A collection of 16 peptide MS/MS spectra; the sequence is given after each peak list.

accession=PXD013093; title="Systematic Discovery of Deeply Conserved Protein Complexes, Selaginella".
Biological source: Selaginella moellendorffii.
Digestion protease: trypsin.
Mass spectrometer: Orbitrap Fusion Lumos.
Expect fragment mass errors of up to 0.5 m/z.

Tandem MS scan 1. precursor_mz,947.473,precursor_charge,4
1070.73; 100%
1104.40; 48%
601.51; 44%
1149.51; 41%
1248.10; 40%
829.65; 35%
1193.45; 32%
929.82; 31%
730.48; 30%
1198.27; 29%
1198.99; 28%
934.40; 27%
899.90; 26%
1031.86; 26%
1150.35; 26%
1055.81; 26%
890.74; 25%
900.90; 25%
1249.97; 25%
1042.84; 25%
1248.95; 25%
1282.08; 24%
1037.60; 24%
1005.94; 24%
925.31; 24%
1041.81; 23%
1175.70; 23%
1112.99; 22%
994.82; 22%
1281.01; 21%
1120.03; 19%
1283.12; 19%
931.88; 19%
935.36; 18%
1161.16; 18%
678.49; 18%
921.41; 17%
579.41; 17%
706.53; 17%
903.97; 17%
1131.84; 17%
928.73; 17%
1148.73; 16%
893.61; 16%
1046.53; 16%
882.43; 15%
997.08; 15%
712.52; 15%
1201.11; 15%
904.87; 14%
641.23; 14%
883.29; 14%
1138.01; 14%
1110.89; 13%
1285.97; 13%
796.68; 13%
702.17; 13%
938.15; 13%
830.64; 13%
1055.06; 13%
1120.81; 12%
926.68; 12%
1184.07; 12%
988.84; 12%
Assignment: TYSTERPVNAVAISPLM(ox)NHVVVGGGQEASQVTTSDR
Confidence: good
Formula: C159H260N48O57S
Protein: Eukaryotic translation initiation factor 3 subunit I (TRIP1-1, D8SYB1)
Location: 226-261
Protein's organism: Selaginella moellendorffii
Precursor neutral mass: 3785.863 Da
Stretches of unproven order: T1-V8, N9-A12, P15-V21, G23-A28, S29-Q30, T32-R36
Annotated peaks: 579.41: y5, 678.49: y6, 893.61: y8, 1149.51: y22^2, 1193.45: y23^2, 1249.97: y24^2, 934.40: b8, 1148.73: b21^2, 1198.27: b22^2, 935.36: b8 M+1

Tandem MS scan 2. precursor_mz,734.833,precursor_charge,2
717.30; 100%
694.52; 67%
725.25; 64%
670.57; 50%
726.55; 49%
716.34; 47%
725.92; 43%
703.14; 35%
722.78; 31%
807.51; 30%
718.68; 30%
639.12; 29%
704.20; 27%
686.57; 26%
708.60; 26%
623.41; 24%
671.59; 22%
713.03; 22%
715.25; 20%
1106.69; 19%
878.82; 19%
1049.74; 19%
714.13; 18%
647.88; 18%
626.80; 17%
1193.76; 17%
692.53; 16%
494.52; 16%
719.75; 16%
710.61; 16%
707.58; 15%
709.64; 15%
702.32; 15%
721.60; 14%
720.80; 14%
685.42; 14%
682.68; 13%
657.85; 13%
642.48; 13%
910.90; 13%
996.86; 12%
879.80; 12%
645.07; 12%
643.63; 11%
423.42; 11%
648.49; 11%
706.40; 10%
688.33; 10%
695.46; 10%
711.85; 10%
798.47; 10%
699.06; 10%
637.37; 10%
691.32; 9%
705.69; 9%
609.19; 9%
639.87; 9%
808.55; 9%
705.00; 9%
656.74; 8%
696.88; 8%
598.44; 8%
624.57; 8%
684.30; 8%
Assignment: SSTSGGNALAEAM(ox)EK
Confidence: firm
Formula: C57H97N17O26S
Precursor neutral mass: 1467.651 Da
Stretches of unproven order: S1-S4, G6-A8, M13-K15
Annotated peaks: 423.42: y3, 494.52: y4, 623.41: y5, 694.52: y6, 807.51: y7, 1049.74: y10, 1106.69: y11, 1193.76: y12 or b13, 725.92: prec-18^2, 624.57: y5 M+1, 695.46: y6 M+1, 808.55: y7 M+1

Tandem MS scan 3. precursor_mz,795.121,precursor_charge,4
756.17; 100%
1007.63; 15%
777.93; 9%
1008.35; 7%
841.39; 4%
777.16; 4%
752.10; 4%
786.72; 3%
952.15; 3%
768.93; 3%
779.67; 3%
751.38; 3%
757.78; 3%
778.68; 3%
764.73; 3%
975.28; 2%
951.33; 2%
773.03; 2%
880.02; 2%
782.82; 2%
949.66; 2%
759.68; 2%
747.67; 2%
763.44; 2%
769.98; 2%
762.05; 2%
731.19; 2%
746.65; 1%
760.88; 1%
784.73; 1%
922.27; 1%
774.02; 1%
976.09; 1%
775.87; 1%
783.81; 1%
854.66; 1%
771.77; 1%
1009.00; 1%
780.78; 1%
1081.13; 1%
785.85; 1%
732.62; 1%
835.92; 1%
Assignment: ASPASEDIHDNVEEEQSKVEVQHEVSER
Confidence: good
Formula: C130H205N39O54
Precursor neutral mass: 3176.455 Da
Stretches of unproven order: A1-S2, P3-E15, Q16-Q22, H23-R28
Annotated peaks: 756.17: y6, 777.93: y13^2, 1007.63: y26^3

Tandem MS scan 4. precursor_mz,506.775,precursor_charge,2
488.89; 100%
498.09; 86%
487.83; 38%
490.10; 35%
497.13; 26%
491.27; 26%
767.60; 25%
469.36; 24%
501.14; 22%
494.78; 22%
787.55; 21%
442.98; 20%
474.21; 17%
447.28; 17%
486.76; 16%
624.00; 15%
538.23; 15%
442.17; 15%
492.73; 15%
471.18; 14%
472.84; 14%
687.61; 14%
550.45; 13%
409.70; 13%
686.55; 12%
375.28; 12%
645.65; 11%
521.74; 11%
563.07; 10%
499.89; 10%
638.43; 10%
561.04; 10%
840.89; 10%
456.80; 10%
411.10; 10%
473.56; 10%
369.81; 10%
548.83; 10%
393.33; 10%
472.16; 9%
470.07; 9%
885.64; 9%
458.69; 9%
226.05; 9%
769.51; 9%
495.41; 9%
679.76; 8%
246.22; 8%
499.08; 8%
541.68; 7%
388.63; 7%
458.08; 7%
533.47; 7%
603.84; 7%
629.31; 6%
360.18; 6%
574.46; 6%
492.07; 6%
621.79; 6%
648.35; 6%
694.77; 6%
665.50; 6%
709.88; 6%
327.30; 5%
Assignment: KPTPVDEAR
Confidence: firm
Formula: C43H73N13O15
Precursor neutral mass: 1011.535 Da
Stretches of unproven order: P4-D6, A8-R9
Annotated peaks: 246.22: y2, 375.28: y3, 686.55: y6, 787.55: y7, 442.98: y8^2, 327.30: b3, 638.43: b6, 767.60: b7, 769.51: y7-18, 498.09: prec-18^2

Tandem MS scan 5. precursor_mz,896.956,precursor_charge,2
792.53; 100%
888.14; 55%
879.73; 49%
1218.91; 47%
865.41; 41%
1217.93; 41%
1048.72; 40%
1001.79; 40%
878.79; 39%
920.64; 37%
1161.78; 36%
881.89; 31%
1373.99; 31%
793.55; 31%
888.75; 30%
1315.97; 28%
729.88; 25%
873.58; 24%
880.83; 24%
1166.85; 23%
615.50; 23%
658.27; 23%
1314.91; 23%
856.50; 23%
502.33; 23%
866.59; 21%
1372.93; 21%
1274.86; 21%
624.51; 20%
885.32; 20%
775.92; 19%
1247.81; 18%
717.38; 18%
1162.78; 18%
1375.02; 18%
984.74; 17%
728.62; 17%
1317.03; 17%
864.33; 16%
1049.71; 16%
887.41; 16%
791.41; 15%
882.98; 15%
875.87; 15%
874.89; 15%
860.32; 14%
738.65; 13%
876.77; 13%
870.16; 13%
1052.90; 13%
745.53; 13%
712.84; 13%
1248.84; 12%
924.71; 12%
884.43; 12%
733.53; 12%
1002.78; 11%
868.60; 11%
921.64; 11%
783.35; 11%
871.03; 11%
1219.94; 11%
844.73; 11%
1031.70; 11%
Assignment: QVGYALLQQPFM(ox)EPR
Confidence: good
Formula: C81H125N21O23S
Protein: Amidase domain-containing protein (SELMODRAFT_42040, D8SVN0)
Location: 205-219
Protein's organism: Selaginella moellendorffii
Precursor neutral mass: 1791.897 Da
Stretches of unproven order: Q1-A5, P10-R15
Annotated peaks: 792.53: y6, 920.64: y7, 1048.72: y8, 1161.78: y9, 1274.86: y10, 745.53: b7, 873.58: b8, 1001.79: b9, 502.33: b5-17, 615.50: b6-17, 728.62: b7-17, 984.74: b9-17, 888.14: prec-18^2, 793.55: y6 M+1, 921.64: y7 M+1, 1002.78: b9 M+1, 1049.71: y8 M+1, 1162.78: y9 M+1

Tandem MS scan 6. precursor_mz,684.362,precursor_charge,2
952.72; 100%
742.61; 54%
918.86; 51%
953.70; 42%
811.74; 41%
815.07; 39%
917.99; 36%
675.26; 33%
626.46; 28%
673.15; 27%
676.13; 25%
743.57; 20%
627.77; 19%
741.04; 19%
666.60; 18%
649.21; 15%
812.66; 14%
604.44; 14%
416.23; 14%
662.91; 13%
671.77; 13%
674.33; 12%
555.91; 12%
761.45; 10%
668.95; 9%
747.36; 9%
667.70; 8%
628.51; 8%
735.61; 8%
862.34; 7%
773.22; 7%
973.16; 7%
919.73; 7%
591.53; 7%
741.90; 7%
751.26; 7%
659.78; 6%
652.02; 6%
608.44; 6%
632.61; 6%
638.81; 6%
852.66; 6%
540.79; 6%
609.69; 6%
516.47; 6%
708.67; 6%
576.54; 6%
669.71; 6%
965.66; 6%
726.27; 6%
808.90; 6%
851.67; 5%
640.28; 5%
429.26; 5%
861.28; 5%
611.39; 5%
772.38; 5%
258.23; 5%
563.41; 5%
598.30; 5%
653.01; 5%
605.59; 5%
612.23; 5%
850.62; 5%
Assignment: ASEQPIPELEVR
Confidence: firm
Formula: C59H98N16O21
Precursor neutral mass: 1366.709 Da
Stretches of unproven order: S2-Q4, P5-I6, P7-E8, E10-R12
Annotated peaks: 516.47: y4, 742.61: y6, 952.72: y8, 649.21: y11^2, 416.23: b4, 626.46: b6, 852.66: b8, 965.66: b9, 628.51: y5-17, 608.44: b6-18, 675.26: prec-18^2, 743.57: y6 M+1, 953.70: y8 M+1

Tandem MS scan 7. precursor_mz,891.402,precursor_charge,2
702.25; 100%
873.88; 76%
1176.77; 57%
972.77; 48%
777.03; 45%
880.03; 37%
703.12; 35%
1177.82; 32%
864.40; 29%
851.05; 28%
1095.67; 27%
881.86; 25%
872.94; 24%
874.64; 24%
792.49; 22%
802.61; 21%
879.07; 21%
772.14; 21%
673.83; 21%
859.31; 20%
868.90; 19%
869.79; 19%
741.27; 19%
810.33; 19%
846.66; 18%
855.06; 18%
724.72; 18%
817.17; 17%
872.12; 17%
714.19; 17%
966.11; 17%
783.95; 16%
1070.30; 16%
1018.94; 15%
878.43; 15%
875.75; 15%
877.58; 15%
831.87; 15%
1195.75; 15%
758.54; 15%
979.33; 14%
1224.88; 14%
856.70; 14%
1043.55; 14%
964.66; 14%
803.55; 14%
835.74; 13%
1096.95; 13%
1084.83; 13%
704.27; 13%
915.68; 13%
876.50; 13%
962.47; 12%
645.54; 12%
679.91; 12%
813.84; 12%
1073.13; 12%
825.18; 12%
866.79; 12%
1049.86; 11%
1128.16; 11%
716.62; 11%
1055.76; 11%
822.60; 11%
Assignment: ESM(ox)LEGFGLEDDQAPK
Confidence: good
Formula: C75H116N18O30S
Precursor neutral mass: 1780.789 Da
Stretches of unproven order: E1-E5, G6-F7, E10-K16
Annotated peaks: 802.61: y7, 915.68: y8, 972.77: y9, 1176.77: y11, 810.33: b7, 645.54: b6-18, 792.49: b7-18, 803.55: y7 M+1, 1177.82: y11 M+1

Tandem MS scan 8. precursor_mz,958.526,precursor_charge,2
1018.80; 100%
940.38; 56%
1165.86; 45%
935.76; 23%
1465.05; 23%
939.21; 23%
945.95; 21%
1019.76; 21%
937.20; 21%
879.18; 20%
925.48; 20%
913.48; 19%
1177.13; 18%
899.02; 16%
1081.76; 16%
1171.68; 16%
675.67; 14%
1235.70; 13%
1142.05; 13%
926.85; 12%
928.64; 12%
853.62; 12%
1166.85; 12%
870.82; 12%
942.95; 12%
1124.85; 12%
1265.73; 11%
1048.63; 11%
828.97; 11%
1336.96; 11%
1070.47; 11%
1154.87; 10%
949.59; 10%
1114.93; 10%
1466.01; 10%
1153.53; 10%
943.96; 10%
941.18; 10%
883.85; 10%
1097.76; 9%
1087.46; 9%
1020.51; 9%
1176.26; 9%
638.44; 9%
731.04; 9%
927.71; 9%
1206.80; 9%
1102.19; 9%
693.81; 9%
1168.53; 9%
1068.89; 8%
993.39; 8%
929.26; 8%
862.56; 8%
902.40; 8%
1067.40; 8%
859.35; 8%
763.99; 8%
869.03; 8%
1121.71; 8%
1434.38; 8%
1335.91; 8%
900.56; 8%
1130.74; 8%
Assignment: LPIQEGLFPSWAAIFAR
Confidence: good
Formula: C93H138N22O22
Precursor neutral mass: 1915.037 Da
Stretches of unproven order: I3-Q4, P9-R17
Annotated peaks: 1018.80: y9, 1165.86: y10, 1335.91: y12, 1465.05: y13, 853.62: y15^2, 902.40: y16^2, 638.44: b6, 949.59: prec-18^2, 1019.76: y9 M+1, 1166.85: y10 M+1, 1466.01: y13 M+1

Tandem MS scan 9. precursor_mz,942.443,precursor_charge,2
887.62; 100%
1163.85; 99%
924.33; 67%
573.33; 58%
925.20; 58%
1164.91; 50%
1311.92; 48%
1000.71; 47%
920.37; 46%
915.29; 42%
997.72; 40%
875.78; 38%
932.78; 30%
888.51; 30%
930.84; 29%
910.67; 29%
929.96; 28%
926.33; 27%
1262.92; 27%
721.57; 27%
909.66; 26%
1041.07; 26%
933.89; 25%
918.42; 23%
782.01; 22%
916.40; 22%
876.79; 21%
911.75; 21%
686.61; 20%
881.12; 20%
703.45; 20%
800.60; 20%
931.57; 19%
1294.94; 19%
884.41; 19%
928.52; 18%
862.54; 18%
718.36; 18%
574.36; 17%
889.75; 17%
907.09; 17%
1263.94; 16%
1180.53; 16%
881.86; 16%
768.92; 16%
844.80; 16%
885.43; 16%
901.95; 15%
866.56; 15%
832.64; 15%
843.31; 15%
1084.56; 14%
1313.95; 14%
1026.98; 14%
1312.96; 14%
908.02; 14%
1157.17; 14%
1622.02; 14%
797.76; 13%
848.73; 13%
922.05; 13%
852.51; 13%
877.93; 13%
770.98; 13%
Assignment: SSGFGDAVYISNLPDDAR
Confidence: good
Formula: C81H122N22O30
Protein: RanBP2-type domain-containing protein (SELMODRAFT_444235, D8S835)
Location: 106-123
Protein's organism: Selaginella moellendorffii
Precursor neutral mass: 1882.871 Da
Stretches of unproven order: S1-A7, P14-R18
Annotated peaks: 573.33: y5, 686.61: y6, 800.60: y7, 887.62: y8, 1000.71: y9, 1163.85: y10, 1262.92: y11, 721.57: b8, 997.72: b10, 1311.92: b13, 703.45: b8-18, 866.56: b9-18, 1622.02: b16-17, 574.36: y5 M+1, 888.51: y8 M+1, 1164.91: y10 M+1, 1263.94: y11 M+1, 1312.96: b13 M+1

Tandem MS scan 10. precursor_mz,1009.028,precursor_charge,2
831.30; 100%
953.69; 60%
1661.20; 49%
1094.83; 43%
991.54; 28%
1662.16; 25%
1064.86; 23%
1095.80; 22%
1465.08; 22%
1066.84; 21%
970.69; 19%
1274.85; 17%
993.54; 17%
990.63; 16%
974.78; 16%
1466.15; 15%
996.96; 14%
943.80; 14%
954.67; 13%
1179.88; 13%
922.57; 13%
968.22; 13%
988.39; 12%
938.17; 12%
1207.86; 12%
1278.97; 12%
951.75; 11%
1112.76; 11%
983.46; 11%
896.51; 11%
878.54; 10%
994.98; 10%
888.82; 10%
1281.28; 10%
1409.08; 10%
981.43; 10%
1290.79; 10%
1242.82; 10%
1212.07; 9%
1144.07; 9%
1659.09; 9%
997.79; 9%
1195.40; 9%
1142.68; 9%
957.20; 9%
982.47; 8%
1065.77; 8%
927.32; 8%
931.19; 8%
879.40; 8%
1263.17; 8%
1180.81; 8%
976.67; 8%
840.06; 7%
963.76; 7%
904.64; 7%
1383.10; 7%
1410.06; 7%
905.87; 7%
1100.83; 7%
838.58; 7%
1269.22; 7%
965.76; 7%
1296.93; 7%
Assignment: DAGIPVGEVLIGDYTQLEK
Confidence: good
Formula: C90H145N21O31
Precursor neutral mass: 2016.041 Da
Stretches of unproven order: D1-I4, P5-V6, G7-E8, G12-K19
Annotated peaks: 953.69: y8, 1066.84: y9, 1179.88: y10, 1278.97: y11, 1465.08: y13, 1661.20: y15, 831.30: y15^2, 838.58: b9, 951.75: b10, 1064.86: b11, 954.67: y8 M+1, 1065.77: b11 M+1, 1180.81: y10 M+1, 1466.15: y13 M+1, 1662.16: y15 M+1

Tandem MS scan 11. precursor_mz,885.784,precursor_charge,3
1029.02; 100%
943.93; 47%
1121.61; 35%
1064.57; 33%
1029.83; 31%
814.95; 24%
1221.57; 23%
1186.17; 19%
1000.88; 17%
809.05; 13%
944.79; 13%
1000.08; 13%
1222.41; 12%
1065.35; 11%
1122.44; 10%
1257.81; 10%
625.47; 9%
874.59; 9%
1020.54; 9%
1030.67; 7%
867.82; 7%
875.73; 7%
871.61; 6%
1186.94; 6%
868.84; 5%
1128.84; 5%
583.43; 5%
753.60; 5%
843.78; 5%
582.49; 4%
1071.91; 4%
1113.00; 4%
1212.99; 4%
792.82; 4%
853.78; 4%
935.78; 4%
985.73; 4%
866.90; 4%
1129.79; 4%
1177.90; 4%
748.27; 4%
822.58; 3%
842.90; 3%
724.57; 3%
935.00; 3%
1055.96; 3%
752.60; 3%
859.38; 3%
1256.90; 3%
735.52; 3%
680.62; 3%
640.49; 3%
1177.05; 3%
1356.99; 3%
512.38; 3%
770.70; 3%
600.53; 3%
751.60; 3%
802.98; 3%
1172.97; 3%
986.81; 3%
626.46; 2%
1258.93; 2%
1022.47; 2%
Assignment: TLAENAGLNSTDVISALYAAHAGGNPK
Confidence: good
Formula: C114H183N33O40
Precursor neutral mass: 2654.330 Da
Stretches of unproven order: T1-L2, A3-A6, L8-S10, T11-K27
Annotated peaks: 842.90: y17^2, 1000.08: y20^2, 1029.02: y21^2, 1221.57: y25^2, 943.93: y19^2 or b19-18^2

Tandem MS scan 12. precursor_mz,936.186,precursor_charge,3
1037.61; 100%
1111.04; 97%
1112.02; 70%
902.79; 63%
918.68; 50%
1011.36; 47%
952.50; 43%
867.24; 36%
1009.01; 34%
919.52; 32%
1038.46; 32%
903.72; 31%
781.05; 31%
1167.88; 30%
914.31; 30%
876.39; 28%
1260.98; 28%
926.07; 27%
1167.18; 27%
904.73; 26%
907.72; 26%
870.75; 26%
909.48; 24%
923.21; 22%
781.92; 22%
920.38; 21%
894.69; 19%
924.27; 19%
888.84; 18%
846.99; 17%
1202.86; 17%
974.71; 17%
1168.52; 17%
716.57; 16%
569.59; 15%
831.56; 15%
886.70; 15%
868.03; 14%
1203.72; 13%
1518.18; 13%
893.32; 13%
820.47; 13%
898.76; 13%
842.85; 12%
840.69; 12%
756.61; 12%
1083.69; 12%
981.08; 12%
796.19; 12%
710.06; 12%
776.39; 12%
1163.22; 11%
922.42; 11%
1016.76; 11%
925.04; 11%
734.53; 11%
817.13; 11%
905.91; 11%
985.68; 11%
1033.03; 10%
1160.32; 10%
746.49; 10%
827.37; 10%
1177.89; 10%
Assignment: TSVDALFGIVAATAAQTLVHPLEVVQR
Confidence: firm
Formula: C126H208N34O38
Precursor neutral mass: 2805.536 Da
Stretches of unproven order: T1-D4, V10-A11, Q16-P21, L22-R27
Annotated peaks: 710.06: y12^2, 781.05: y14^2, 831.56: y15^2, 867.24: y16^2, 952.50: y18^2, 1009.01: y19^2, 1111.04: y21^2, 1167.18: y22^2, 1202.86: y23^2, 734.53: b7, 1033.03: b21^2, 840.69: y7 or y24^3, 902.79: y17^2 or y26^3

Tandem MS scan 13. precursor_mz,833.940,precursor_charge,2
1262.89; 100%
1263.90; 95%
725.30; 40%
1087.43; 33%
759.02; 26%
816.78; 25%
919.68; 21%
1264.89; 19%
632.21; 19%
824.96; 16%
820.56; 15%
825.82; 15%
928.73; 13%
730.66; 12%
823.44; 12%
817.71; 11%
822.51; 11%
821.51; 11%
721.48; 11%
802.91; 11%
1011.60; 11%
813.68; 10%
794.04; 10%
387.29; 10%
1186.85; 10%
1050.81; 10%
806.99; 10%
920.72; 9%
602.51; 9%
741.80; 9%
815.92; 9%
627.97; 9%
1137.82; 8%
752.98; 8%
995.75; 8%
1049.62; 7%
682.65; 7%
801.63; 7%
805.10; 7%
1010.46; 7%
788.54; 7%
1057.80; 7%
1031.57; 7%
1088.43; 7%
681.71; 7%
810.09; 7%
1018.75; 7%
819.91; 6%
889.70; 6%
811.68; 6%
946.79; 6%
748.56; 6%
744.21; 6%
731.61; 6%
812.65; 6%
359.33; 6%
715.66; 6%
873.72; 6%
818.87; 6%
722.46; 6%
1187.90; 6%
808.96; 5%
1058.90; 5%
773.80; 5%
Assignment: FGTVPFVVVSSEEAAK
Confidence: good
Formula: C77H119N17O24
Precursor neutral mass: 1665.865 Da
Stretches of unproven order: F1-T3, P5-F6, S10-K16
Annotated peaks: 721.48: y7, 820.56: y8, 919.68: y9, 1018.75: y10, 1262.89: y12, 632.21: y12^2, 681.71: y13^2, 748.56: b7, 946.79: b9, 387.29: b4-18, 730.66: b7-18, 928.73: b9-18, 824.96: prec-18^2, 722.46: y7 M+1, 731.61: b7-18 M+1, 920.72: y9 M+1, 1263.90: y12 M+1

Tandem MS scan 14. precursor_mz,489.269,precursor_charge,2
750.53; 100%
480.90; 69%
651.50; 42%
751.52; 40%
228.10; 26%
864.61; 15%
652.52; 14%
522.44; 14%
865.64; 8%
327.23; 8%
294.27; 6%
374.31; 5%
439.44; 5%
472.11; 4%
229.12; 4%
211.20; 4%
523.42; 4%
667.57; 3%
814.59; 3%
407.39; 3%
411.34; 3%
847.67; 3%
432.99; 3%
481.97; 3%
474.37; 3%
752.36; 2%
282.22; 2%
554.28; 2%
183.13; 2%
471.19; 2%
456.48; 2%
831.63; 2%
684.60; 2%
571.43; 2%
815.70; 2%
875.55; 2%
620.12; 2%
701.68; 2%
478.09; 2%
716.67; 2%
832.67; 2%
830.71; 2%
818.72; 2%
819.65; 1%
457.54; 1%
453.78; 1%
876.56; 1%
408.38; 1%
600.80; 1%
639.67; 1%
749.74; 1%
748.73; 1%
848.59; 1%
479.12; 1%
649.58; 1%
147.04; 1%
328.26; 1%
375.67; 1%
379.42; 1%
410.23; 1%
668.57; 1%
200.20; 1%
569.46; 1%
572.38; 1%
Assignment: LNVEDIFK
Confidence: firm
Formula: C45H72N10O14
Precursor neutral mass: 976.523 Da
Stretches of unproven order: none
Annotated peaks: 294.27: y2, 407.39: y3, 522.44: y4, 651.50: y5, 750.53: y6, 864.61: y7, 432.99: y7^2, 228.10: b2, 327.23: b3, 456.48: b4, 571.43: b5, 684.60: b6, 831.63: b7, 211.20: b2-17, 439.44: b4-17, 554.28: b5-17, 667.57: b6-17, 814.59: b7-17, 523.42: y4 M+1, 652.52: y5 M+1, 668.57: b6-17 M+1, 751.52: y6 M+1, 815.70: b7-17 M+1, 865.64: y7 M+1

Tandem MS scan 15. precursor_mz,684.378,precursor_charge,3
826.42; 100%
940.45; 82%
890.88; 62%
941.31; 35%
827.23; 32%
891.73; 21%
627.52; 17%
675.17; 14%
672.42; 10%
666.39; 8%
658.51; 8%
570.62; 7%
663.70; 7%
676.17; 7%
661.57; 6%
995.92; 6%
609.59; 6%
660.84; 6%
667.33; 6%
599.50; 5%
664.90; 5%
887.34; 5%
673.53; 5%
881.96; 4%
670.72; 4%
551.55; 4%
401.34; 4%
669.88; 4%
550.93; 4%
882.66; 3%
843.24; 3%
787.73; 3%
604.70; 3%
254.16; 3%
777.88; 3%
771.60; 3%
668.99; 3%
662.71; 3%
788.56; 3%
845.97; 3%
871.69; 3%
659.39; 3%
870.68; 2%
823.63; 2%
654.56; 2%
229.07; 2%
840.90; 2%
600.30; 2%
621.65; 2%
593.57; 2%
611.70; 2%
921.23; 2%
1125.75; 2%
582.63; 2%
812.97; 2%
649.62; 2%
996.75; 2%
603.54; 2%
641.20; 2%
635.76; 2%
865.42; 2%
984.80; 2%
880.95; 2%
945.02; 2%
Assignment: ATVEPTEIILNVGFSHPVK
Confidence: firm
Formula: C94H151N23O28
Precursor neutral mass: 2050.112 Da
Stretches of unproven order: A1-T2, P5-V12, G13-K19
Annotated peaks: 771.60: y7, 826.42: y15^2, 890.88: y16^2, 940.45: y17^2, 401.34: b4, 254.16: b3-18

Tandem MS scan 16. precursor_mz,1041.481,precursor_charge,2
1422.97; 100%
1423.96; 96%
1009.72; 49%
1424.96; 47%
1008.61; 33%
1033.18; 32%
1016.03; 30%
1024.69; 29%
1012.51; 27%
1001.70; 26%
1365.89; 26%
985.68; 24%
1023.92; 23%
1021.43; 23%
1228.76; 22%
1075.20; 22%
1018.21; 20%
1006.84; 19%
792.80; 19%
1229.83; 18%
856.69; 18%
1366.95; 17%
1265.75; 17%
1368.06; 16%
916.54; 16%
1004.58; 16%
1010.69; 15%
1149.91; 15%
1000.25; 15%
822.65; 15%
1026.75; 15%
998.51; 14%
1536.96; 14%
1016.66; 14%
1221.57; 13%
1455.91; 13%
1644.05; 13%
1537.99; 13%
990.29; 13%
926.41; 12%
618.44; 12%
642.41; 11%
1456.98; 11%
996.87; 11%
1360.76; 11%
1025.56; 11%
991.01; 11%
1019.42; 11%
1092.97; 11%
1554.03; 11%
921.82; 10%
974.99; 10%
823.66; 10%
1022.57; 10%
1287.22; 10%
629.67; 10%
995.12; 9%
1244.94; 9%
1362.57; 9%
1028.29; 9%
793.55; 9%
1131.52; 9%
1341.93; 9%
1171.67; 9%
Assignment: QDDTSIGPM(ox)ISESSAATVEK
Confidence: good
Formula: C84H140N22O37S
Precursor neutral mass: 2080.947 Da
Stretches of unproven order: Q1-I6, P8-I10, A15-K20
Annotated peaks: 618.44: y6, 792.80: y8, 921.82: y9, 1008.61: y10, 1365.89: y13, 1422.97: y14, 642.41: b6-18, 1360.76: b13-17, 1366.95: y13 M+1, 1423.96: y14 M+1